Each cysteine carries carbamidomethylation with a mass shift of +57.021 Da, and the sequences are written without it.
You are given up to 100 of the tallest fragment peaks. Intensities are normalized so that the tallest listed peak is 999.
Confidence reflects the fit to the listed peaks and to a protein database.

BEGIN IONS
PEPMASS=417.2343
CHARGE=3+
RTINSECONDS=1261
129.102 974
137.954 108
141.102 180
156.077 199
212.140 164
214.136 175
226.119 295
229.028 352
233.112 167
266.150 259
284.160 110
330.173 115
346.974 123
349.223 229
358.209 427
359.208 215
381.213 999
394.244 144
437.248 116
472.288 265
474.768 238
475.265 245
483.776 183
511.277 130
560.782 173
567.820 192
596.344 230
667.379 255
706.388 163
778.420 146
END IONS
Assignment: KQTPQASKPPAP
Confidence: 99%
Mods: none
Formula: C55H92N16O17
Theoretical neutral mass: 1248.6826 Da
Error: -1.3 ppm
Intensity explained: 51%
Bond coverage: 6 of 11
From protein: Oxidation resistance protein 1 (OXR1, Q8N573)
Species: Homo sapiens
Precursor neutral mass: 1248.681 Da
Stretches of unproven order: K1-T3, P4-Q5, S7-K8, P10-A11
Annotated peaks:
226.119 int PQ
266.150 y3-H2O
284.160 y3
358.209 b3
381.213 y4
394.244 int KPPA
437.248 b4-H2O
474.768 b9-H2O++
475.265 b9-NH3++
483.776 b9++
567.820 b11++
596.344 y6
667.379 y7
778.420 y8-NH3

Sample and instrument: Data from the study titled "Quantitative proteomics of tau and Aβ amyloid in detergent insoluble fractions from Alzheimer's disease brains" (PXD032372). The sample material stems from Homo sapiens. Conditions of this sample: material: frontal cortex; clinical group: Alzheimer's disease. Digested with Lys-N. How were the spectra acquired? On Orbitrap Eclipse, using HCD.